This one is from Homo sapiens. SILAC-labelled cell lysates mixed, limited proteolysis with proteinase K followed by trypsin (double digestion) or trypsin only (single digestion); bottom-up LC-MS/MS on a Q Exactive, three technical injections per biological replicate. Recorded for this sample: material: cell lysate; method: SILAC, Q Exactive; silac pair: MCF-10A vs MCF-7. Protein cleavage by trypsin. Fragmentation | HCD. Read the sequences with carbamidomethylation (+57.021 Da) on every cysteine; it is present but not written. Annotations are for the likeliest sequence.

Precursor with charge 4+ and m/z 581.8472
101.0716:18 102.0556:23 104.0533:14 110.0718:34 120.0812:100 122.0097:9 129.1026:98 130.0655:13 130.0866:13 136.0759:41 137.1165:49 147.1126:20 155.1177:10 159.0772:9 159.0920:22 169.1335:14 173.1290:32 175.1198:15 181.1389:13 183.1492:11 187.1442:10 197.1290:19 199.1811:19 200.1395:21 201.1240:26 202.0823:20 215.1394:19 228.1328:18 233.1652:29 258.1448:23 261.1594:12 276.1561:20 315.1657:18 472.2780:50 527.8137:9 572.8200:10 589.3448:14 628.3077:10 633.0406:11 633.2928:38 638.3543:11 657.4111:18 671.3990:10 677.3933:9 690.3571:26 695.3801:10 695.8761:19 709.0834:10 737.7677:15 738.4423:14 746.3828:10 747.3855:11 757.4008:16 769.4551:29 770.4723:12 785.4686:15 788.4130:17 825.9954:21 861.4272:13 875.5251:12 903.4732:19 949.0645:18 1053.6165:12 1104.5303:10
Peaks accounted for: 147.1126 [y1 +K]; 657.4111 [y6]; 1053.6165 [y9 +PWI]; 769.4551 [y14^2]; 825.9954 [y15^2 +I]; 875.5251 [y16^2 +V]; 949.0645 [y17^2 +F]; 633.0406 [y17^3]; 737.7677 [y20^3 +SNI]; 201.1240 [b2 +LS]; 315.1657 [b3 +N]; 129.1026 [y1-18]; 130.0866 [y1-17]; 173.1290 [a2]; 120.0812 [F immonium]; 159.0920 [W immonium]
Sequence: LSNIFVIGKGNKPWISLPRGK
Confidence: near certain
Not ruled out: none found
Modifications: none
Chemical formula: C109H178N30O26
Mass error: +2.9 ppm
From protein: Small ribosomal subunit protein eS4, X isoform (RPS4X, P62701)
Residues: 222-242
Order not fixed by the main ion series: G8-K12, P13-I15, S16-G20